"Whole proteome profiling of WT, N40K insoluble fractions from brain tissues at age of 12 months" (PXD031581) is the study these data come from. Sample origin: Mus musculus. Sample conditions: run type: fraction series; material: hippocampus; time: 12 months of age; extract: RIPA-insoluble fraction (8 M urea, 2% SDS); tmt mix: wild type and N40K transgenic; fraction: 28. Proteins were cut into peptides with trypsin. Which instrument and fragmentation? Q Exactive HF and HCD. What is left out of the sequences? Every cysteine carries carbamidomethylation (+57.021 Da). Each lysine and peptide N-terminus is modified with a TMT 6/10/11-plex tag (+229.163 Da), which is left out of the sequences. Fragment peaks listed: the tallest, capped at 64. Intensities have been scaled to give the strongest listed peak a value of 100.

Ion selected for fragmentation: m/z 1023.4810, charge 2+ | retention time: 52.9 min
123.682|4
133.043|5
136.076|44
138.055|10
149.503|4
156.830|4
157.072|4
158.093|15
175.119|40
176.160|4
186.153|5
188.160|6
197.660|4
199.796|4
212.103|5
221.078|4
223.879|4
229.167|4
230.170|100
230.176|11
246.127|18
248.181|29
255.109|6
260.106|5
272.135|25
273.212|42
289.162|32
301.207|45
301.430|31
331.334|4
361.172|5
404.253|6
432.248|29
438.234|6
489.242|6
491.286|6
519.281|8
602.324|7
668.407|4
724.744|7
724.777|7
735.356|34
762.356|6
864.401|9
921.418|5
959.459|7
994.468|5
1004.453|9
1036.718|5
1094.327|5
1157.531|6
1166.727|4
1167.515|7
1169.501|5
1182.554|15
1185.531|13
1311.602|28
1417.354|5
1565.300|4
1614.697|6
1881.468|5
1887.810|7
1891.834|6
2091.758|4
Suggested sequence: AMSTDEGTYVCIAENR - 99%
PTMs: only the fixed ones
Monoisotopic mass: 2044.9397 Da
Bond coverage: 12 of 15
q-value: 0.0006
Organism: Mus musculus
Precursor neutral mass: 2044.947 Da
Order not shown by the fragments: T4-D5, T8-Y9, A13-E14
What each peak is: y1 = 175.12, y2 = 289.16, y4 = 489.24, y5 = 602.32, y6 = 762.36, y10 = 1182.55, y11 = 1311.60, y14 = 1614.70, b1 = 301.21, b2 = 432.25, b3 = 519.28, b5 = 735.36, b6 = 864.40, b7 = 921.42, b9 = 1185.53, y1-NH3 = 158.09, y2-NH3 = 272.14, b8-H2O = 1004.45, b9-H2O = 1167.52, a1 = 273.21, a2 = 404.25, a3 = 491.29, a9 = 1157.53, internal VC = 260.11, imm(C(cam)) = 133.04, imm(Y) = 136.08, intact tag = 230.17